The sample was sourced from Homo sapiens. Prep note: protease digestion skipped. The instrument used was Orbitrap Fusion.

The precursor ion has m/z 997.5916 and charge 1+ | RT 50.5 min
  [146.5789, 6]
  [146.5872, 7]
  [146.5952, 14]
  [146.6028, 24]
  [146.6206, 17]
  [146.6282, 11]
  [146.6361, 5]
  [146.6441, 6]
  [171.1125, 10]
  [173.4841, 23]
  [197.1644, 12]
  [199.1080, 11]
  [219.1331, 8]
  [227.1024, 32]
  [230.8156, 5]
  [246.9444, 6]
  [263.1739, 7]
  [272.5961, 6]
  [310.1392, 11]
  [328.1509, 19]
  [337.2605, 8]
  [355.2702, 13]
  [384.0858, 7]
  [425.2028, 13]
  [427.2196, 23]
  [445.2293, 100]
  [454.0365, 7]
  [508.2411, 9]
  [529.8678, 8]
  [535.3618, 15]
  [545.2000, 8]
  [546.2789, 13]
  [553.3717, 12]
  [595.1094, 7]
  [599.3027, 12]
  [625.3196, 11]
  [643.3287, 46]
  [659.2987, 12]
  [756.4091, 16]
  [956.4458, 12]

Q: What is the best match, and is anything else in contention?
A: KILPTPETV
Est. probability: 99%

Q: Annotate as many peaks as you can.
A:
  171.1125 int PT-CO
  199.1080 int PT
  219.1331 y2
  227.1024 int PE
  310.1392 int TPE-H2O
  328.1509 int TPE
  355.2702 b3
  425.2028 int PTPE
  427.2196 y4-H2O
  445.2293 y4
  535.3618 b5-H2O
  546.2789 y5
  553.3717 b5
  625.3196 y6-H2O
  643.3287 y6
  756.4091 y7